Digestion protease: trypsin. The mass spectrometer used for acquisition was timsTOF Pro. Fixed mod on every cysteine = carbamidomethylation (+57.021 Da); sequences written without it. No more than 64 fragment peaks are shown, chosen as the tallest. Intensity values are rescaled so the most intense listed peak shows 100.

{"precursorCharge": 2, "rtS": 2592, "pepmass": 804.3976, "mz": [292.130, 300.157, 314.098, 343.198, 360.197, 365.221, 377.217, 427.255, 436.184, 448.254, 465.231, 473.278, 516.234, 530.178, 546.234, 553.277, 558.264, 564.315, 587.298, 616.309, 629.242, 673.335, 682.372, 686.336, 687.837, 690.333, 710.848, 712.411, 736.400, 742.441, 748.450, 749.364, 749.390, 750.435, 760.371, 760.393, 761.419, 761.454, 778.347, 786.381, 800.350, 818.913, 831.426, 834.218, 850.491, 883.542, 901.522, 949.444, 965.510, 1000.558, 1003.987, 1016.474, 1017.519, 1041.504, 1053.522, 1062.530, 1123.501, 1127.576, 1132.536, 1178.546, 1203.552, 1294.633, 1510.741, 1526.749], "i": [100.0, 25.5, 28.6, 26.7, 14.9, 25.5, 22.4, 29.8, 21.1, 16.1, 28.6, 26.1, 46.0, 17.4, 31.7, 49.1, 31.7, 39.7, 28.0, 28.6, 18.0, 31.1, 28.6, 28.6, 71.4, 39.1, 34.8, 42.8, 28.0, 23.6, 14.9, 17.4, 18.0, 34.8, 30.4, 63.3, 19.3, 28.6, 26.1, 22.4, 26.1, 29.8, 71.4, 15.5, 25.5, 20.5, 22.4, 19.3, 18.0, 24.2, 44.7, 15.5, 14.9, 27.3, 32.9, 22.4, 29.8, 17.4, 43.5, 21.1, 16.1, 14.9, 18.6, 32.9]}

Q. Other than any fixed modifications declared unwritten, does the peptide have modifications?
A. The answer is no.

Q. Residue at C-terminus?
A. That is arginine (R).

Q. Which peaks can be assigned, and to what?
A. y3+ (360.197), y4+ (473.278), y7+ (760.393), y8+ (831.426), y9+ (1017.519), y10+ (1132.536), y11+ (1203.552), b3+ (292.130), y6-NH3+ (686.336), y10-NH3++ (558.264), y14-NH3++ (760.371), int(LAD) (300.157)

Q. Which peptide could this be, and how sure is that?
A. AYGLADWAGETLNAR 0.99

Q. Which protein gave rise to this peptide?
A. ABC transporter, ATP-binding protein cydC (cydC, A0A0H3C4M4), residues 222 to 236.

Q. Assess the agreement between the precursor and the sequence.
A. Since the calculated m/z is 804.3943, the error works out to +4.2 ppm.

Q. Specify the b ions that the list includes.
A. b3.

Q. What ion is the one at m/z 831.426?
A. m/z 831.426: y8+, the last 8 residues (AGETLNAR), charge 1+.